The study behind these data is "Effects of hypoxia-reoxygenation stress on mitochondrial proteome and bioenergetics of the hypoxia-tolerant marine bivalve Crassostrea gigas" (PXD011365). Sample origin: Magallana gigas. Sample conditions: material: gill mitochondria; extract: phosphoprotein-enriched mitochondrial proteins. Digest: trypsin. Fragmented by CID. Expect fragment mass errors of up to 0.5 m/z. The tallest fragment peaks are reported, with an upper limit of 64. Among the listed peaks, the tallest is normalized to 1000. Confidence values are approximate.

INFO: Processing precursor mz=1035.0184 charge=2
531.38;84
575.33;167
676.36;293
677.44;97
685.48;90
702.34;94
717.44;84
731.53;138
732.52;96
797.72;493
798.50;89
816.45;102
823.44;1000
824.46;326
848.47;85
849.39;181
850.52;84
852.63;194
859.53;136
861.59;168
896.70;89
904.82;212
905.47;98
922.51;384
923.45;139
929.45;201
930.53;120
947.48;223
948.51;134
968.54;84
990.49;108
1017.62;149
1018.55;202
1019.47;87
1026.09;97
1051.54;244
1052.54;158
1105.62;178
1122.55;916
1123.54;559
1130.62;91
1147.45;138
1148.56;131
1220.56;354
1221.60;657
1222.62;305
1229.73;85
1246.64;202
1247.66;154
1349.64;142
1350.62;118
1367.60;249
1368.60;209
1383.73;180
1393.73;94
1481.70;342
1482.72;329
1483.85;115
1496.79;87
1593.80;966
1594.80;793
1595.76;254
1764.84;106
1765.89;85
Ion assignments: 575.33 y5, 676.36 y6, 823.44 y7, 922.51 y8, 1051.54 y9, 1122.55 y10, 1221.60 y11, 1349.64 y12, 1496.79 y13, 1593.80 y14, 797.72 y14^2+, 861.59 y15^2+, 848.47 b7, 947.48 b8, 1018.55 b9, 1147.45 b10, 1246.64 b11, 1393.73 b12, 702.34 b6-H2O, 929.45 b8-H2O, 1130.62 b10-NH3, 1229.73 b11-NH3, 1026.09 parent-H2O^2+, 677.44 y6 isotope, 824.46 y7 isotope, 923.45 y8 isotope, 948.51 b8 isotope, 1019.47 b9 isotope, 1052.54 y9 isotope, 1123.54 y10 isotope, 1222.62 y11 isotope, 1247.66 b11 isotope, 1350.62 y12 isotope, 1594.80 y14 isotope
Putative peptide: FLSQPFQVAEVFTGQE(cam)GK (low) or FLSQPFQVAEVFTGQEGK(cam) (very low)
Positional isomers that this scan does not fully resolve.
Neutral mass: 2068.022 Da